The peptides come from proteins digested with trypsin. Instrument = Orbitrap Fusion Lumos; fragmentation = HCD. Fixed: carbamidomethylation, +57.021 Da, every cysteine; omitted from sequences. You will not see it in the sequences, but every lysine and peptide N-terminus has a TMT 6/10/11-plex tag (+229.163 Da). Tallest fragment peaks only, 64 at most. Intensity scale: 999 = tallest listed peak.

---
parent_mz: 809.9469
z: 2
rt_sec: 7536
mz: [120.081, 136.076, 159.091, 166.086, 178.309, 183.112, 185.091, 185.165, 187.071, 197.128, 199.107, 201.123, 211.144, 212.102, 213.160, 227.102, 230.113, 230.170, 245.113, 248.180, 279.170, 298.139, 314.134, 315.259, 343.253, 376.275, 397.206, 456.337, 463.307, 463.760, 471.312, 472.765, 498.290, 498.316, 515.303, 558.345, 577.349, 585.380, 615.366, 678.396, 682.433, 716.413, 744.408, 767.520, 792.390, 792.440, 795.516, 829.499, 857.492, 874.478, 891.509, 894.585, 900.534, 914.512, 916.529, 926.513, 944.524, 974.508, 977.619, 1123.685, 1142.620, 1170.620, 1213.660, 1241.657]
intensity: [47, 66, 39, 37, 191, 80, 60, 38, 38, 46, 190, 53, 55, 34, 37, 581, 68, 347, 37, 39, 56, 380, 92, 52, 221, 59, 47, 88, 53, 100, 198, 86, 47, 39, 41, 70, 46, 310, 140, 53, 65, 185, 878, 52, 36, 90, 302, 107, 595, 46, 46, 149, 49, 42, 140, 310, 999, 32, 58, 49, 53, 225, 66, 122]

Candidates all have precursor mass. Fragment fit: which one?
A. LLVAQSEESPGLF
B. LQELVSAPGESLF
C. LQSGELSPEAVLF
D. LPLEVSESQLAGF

Candidate C. How many b and y ions match? 4 for A, 4 for B, 11 for C and 3 for D.

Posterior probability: 0.99
Fragment ions:
166.086	y1
279.170	y2
343.253	b1
471.312	b2
558.345	b3
615.366	b4
744.408	b5
857.492	b6
944.524	b7
1170.620	b9
1241.657	b10
926.513	b7-H2O
315.259	a1
716.413	a5
829.499	a6
916.529	a7
1142.620	a9
1213.660	a10
183.112	int. LS-H2O
185.091	int. SP
185.165	int. VL-CO
187.071	int. GE
199.107	int. PE-CO
201.123	int. LS
213.160	int. VL
227.102	int. PE
298.139	int. PEA
314.134	int. SPE
397.206	int. PEAV
120.081	Imm-F
230.170	whole tag